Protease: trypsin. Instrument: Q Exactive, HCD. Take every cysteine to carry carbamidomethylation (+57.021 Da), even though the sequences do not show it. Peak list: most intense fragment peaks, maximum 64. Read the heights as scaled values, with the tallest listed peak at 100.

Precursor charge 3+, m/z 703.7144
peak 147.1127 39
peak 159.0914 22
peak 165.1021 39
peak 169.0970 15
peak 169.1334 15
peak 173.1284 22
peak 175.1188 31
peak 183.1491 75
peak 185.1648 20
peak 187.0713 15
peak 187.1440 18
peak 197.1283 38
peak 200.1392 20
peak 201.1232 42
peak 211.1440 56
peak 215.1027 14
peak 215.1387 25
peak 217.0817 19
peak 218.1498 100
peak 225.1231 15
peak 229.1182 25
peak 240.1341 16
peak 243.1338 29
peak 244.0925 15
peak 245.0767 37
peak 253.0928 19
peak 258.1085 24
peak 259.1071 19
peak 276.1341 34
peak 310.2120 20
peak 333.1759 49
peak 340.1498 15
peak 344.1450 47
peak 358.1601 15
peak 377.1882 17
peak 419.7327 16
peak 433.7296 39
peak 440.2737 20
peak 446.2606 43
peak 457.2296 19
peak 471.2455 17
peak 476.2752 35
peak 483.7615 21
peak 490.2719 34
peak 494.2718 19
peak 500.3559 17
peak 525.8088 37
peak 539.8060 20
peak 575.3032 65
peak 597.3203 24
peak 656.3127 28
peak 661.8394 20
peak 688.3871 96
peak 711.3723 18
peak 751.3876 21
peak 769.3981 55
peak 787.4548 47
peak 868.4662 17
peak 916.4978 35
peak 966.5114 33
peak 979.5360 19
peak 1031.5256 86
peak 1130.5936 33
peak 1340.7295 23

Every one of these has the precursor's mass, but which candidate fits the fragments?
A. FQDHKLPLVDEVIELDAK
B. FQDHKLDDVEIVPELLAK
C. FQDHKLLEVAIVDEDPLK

A, sequence FQDHKLPLVDEVIELDAK.

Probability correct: 99%
Peak assignments: 147.1127 [y1+]; 183.1491 [internal-LP-CO]; 187.0713 [internal-DA]; 200.1392 [y2-H2O+]; 201.1232 [y2-NH3+]; 211.1440 [internal-LP]; 215.1027 [internal-VD]; 215.1387 [internal-IE-CO]; 217.0817 [internal-DE-CO]; 218.1498 [y2+]; 225.1231 [internal-IE-H2O]; 229.1182 [internal-EV]; 243.1338 [internal-IE]; 244.0925 [internal-QD]; 245.0767 [internal-DE]; 253.0928 [internal-DH]; 259.1071 [b2-NH3+]; 276.1341 [b2+]; 310.2120 [internal-PLV]; 333.1759 [y3+]; 340.1498 [internal-ELD-H2O]; 344.1450 [internal-VDE]; 358.1601 [internal-ELD]; 433.7296 [b7++]; 446.2606 [y4+]; 457.2296 [internal-LVDE]; 471.2455 [internal-EVIE]; 490.2719 [b8++]; 494.2718 [internal-DHKL]; 539.8060 [b9++]; 575.3032 [y5+]; 597.3203 [b10++]; 656.3127 [b5+]; 661.8394 [b11++]; 688.3871 [y6+]; 711.3723 [b12++]; 751.3876 [b6-H2O+]; 769.3981 [b6+]; 787.4548 [y7+]; 916.4978 [y8+]; 979.5360 [b8+]; 1031.5256 [y9+]; 1130.5936 [y10+]; 1340.7295 [y12+]